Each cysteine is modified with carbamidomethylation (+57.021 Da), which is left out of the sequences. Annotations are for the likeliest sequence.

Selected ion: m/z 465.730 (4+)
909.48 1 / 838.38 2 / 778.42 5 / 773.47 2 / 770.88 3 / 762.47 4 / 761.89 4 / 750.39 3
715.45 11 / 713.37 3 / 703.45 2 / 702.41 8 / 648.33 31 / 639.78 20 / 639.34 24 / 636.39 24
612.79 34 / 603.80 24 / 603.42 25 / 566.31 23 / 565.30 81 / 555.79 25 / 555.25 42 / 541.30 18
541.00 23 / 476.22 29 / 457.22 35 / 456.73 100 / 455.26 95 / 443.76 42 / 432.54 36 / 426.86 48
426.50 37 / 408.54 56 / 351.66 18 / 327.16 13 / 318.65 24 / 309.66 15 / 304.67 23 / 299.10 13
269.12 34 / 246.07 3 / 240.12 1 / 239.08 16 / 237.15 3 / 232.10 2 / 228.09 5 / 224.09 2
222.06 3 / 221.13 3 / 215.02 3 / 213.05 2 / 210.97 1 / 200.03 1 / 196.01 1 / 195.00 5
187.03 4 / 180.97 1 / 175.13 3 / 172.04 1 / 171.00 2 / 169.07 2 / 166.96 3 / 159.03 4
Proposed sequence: unidentified

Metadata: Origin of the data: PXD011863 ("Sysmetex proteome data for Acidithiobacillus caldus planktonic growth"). Sample species: Acidithiobacillus caldus. Conditions of this sample: material: planktonic cells. Proteins were cut into peptides with trypsin. Spectrometer: LTQ Orbitrap Elite. Fragment m/z values are accurate only to about 0.5.